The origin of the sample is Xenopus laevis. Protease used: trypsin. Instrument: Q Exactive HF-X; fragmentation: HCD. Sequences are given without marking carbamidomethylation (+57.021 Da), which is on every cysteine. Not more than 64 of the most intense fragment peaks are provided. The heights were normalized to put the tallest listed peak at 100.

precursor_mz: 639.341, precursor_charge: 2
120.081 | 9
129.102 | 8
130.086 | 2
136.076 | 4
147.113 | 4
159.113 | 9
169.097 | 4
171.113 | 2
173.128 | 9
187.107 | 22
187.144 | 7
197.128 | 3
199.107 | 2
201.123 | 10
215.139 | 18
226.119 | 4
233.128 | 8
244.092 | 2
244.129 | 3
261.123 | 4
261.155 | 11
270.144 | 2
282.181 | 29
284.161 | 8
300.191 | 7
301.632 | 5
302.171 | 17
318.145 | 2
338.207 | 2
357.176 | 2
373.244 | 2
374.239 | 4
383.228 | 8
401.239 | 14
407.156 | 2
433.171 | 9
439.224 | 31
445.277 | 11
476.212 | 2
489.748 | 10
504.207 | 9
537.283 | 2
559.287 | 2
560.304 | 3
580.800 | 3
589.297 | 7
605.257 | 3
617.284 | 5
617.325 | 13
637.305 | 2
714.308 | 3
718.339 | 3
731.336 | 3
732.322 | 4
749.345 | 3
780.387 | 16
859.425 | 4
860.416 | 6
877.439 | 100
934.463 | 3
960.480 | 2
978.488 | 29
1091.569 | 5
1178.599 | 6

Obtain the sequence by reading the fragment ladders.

For precursor m/z 639.341 and charge 2+: neutral mass 1276.667 Da.

y series, C-terminal residue first, counted from water plus a proton (19.018):
y1 147.113: +128.095 = K
y2 261.155: +114.042 = N
y3 374.239: +113.084 = L/I
y4 445.277: +71.038 = A
y5 560.304: +115.027 = D
y6 617.325: +57.021 = G
y7 780.387: +163.062 = Y
y8 877.439: +97.052 = P
y9 978.488: +101.049 = T
y10 1091.569: +113.081 = L/I
y11 1178.599: +87.030 = S
MH+ - last y ion: 99.08 = V

The b series goes from the N-terminus, and its starting value is a proton (1.007):
b2 187.107: +186.100 = a gap that may be S + V (this step gives no order)
b3 300.191: +113.084 = L/I
b4 401.239: +101.048 = T

We match the spectrum to VSITPYGDALNK, calculated mass 1276.666 Da. The mass differences alone cannot distinguish L from I.

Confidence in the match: 99%
Ions assigned: 147.113 y1, 261.155 y2, 374.239 y3, 445.277 y4, 560.304 y5, 617.325 y6, 780.387 y7, 877.439 y8, 439.224 y8(2+), 978.488 y9, 489.748 y9(2+), 1091.569 y10, 1178.599 y11, 187.107 b2, 300.191 b3, 401.239 b4, 129.102 y1-18, 130.086 y1-17, 244.129 y2-17, 859.425 y8-18, 860.416 y8-17, 960.480 y9-18, 537.283 y10-18(2+), 580.800 y11-18(2+), 169.097 b2-18, 282.181 b3-18, 383.228 b4-18, 159.113 a2, 373.244 a4, 171.113 internal-TP-28, 173.128 internal-SI-28, 187.144 internal-IT-28, 197.128 internal-IT-18, 199.107 internal-TP, 201.123 internal-SI, 215.139 internal-IT, 233.128 internal-PY-28, 244.092 internal-GDA, 261.123 internal-PY, 284.161 internal-SIT-18, 302.171 internal-SIT, 318.145 internal-PYG, 357.176 internal-GDAL, 407.156 internal-YGDA, 433.171 internal-PYGD, 504.207 internal-PYGDA, 136.076 imm. Y